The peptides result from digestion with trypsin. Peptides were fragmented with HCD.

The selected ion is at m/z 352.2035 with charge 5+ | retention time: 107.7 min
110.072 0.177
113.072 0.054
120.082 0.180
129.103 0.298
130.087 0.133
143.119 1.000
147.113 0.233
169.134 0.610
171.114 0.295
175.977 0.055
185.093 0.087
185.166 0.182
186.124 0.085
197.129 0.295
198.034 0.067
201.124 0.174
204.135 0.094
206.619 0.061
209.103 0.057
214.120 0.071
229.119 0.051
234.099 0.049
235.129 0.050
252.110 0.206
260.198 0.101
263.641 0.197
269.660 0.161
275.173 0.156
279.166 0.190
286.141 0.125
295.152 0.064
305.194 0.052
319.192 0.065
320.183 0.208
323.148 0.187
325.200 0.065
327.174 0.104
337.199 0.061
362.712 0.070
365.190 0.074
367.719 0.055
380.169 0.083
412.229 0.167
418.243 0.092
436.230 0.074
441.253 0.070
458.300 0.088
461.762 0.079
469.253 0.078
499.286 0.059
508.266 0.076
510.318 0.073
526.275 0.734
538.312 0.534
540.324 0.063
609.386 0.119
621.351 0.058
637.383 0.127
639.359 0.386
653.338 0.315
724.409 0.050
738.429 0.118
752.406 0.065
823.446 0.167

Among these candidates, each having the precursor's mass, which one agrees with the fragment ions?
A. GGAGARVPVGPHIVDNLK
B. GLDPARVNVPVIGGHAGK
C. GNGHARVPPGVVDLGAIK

Selected: B, GLDPARVNVPVIGGHAGK.

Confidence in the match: 99%
Annotation: 110.07 (immonium H), 129.10 (y1-H2O), 130.09 (y1-NH3), 143.12 (a2), 147.11 (y1), 169.13 (internal VP-CO), 171.11 (b2), 186.12 (y2-H2O), 197.13 (internal VP), 201.12 (internal LD-CO), 204.14 (y2), 206.62 (y4^2+), 209.10 (internal HA), 214.12 (internal VN), 229.12 (internal LD), 235.13 (y5^2+), 252.11 (internal GGH), 263.64 (y6^2+), 275.17 (y3), 279.17 (y9^3+), 286.14 (b3), 320.18 (y7^2+), 323.15 (internal GGHA), 325.20 (internal PAR), 412.23 (y4), 418.24 (y9^2+), 461.76 (b9^2+), 469.25 (y5), 526.28 (y6), 538.31 (internal PARVN), 637.38 (internal PARVNV), 639.36 (y7), 738.43 (y8), 823.45 (b8)